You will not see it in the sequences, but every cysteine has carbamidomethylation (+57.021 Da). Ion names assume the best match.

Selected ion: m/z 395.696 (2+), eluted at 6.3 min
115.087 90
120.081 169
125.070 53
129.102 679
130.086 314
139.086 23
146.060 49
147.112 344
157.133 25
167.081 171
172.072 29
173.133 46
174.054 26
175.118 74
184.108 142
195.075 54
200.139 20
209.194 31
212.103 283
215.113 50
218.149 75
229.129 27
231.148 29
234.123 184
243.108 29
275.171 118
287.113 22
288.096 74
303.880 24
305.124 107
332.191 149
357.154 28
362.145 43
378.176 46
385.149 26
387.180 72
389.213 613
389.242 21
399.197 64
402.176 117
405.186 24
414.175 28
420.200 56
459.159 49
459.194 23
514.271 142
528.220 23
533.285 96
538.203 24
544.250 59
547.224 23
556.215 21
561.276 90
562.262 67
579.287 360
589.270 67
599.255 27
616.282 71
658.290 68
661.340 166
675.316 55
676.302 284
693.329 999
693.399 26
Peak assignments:
- 147.112: y1
- 218.149: y2
- 275.171: y3
- 332.191: y4
- 389.213: y5
- 579.287: y6
- 693.329: y7
- 212.103: b2
- 402.176: b3
- 459.194: b4
- 129.102: y1-18
- 130.086: y1-17
- 200.139: y2-18
- 562.262: y6-17
- 676.302: y7-17
- 195.075: b2-17
- 385.149: b3-17
- 556.215: b6-17
- 184.108: a2
- 387.180: parent-17^2+
- 172.072: GGG internal
- 243.108: GGGA internal
- 305.124: NW[+3.9949] internal
- 362.145: NW[+3.9949]G internal
Best candidate: PNW[+3.9949]GGGAK
Assignment confidence: 90%
Mods: oxidation to kynurenine on W3
Chemical formula: C34H51N11O11
Calculated mass: 789.3770 Da
Cleavages seen: 7 of 7
Neutral mass: 789.377 Da
Stretches of unproven order: none

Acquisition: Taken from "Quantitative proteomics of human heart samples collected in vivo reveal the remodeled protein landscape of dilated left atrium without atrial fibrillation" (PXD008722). Sample species: Homo sapiens. Conditions of this sample: material: right atrium biopsy; clinical group: mitral valve regurgitation; fraction: 11. Protein cleavage by trypsin. Peptides were fragmented with HCD and the spectra were recorded on Q Exactive.